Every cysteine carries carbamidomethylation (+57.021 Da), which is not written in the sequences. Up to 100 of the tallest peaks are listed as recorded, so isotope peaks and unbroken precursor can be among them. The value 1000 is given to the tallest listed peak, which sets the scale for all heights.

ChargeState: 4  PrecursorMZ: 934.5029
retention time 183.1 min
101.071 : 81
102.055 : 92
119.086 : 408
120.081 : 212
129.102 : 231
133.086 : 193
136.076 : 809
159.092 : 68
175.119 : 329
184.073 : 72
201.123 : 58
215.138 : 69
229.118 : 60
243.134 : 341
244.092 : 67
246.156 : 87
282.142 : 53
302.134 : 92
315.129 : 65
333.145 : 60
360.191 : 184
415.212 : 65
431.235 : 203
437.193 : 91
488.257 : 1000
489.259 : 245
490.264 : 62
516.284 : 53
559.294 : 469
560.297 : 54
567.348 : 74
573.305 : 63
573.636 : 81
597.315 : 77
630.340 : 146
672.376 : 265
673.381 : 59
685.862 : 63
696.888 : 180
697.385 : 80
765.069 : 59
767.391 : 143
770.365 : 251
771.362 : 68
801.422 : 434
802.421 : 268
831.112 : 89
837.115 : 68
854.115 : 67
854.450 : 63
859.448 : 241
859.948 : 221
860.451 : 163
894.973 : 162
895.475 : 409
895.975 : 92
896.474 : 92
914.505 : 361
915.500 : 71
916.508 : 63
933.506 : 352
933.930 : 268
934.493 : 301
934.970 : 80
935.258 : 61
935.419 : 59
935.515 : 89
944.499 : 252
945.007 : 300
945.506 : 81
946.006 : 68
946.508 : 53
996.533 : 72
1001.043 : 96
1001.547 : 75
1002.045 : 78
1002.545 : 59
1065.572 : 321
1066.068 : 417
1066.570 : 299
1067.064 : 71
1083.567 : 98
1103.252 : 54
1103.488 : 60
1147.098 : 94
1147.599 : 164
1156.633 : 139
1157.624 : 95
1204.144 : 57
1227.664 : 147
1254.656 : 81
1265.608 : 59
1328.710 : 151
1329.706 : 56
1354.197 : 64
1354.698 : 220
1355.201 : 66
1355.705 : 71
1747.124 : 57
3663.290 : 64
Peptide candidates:
#1 KGNYAERVGAGAPVYLAAVLEYLTAEILELAGNAAR via the M+1 peak	90%
Elemental formula: C168H269N45O51; Share of listed intensity explained: 67%; Cleavages seen: 20 of 35; Measured neutral mass: 3733.982 Da (M+1 peak); Order not shown by the fragments: K1-V14, L16-A17, N33-A34
Annotated peaks: 175.119 [y1]; 246.156 [y2]; 431.235 [y4]; 488.257 [y5]; 559.294 [y6]; 672.376 [y7]; 801.422 [y8]; 914.505 [y9]; 1156.633 [y11]; 1227.664 [y12]; 1328.710 [y13]; 685.862 [b14++]; 767.391 [b15++]; 859.448 [b17++]; 573.305 [b17+++]; 894.973 [b18++]; 944.499 [b19++]; 1001.043 [b20++]; 1065.572 [b21++]; 1147.098 [b22++]; 765.069 [b22+++]; 1354.197 [b26++]; 215.138 [LT internal]; 243.134 [LE internal]; 302.134 [TAE internal]; 360.191 [PVY internal]; 102.055 [E immonium]; 136.076 [Y immonium]; 489.259 [y5 13C]; 490.264 [y5 13C2]; 560.297 [y6 13C]; 573.636 [b17+++ 13C]; 673.381 [y7 13C]; 802.421 [y8 13C]; 859.948 [b17++ 13C]; 860.451 [b17++ 13C2]; 895.475 [b18++ 13C]; 895.975 [b18++ 13C2]; 896.474 [b18++ 13C3]; 945.007 [b19++ 13C]; 945.506 [b19++ 13C2]; 946.006 [b19++ 13C3]; 1001.547 [b20++ 13C]; 1002.045 [b20++ 13C2]; 1002.545 [b20++ 13C3]; 1066.068 [b21++ 13C]; 1066.570 [b21++ 13C2]; 1067.064 [b21++ 13C3]; 1147.599 [b22++ 13C]; 1329.706 [y13 13C]; 1354.698 [b26++ 13C]; 1355.201 [b26++ 13C2]; 1355.705 [b26++ 13C3]

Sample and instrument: The sample analysed here came from Homo sapiens. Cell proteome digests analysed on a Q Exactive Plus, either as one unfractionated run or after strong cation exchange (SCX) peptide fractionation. Conditions of this sample: method: strong cation exchange fractionation; extract: strong cation exchange peptide fraction; fraction: SCX fraction 4. Proteolysis: trypsin. The spectra were recorded with HCD fragmentation.